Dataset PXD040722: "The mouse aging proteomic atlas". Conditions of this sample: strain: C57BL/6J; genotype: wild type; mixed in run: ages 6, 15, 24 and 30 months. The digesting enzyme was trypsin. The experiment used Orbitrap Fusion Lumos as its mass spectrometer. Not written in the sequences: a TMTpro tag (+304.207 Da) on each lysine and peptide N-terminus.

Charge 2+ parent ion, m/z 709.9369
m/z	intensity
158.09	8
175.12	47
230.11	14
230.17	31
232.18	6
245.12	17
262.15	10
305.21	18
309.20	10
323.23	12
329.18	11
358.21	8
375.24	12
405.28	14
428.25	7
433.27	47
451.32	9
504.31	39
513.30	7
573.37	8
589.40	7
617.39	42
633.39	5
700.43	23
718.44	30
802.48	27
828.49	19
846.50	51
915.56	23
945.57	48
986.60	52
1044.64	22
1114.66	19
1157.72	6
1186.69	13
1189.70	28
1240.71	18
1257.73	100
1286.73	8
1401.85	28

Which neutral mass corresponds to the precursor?
The expression (m/z − 1.00728) × 2 evaluates to 1417.859 Da.

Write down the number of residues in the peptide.
Its length is 10 residues.

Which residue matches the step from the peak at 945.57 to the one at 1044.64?
Between the peaks lies a gap of 99.07, matching valine (V), for which the residue mass is 99.07.

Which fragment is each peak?
y1 at 175.12, y2 at 262.15, y3 at 375.24, y5 at 573.37, y7 at 802.48, y8 at 915.56, y9 at 986.60, b1 at 433.27, b2 at 504.31, b3 at 617.39, b4 at 718.44, b5 at 846.50, b6 at 945.57, b7 at 1044.64, b8 at 1157.72, y1-NH3 at 158.09, y2-NH3 at 245.12, y3-NH3 at 358.21, b4-H2O at 700.43, b5-H2O at 828.49, a1 at 405.28, a3 at 589.40, TQ internal at 230.11, TQV internal at 329.18, TQVV internal at 428.25, tag ion at 305.21

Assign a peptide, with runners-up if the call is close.
QAITQVVISR (99%)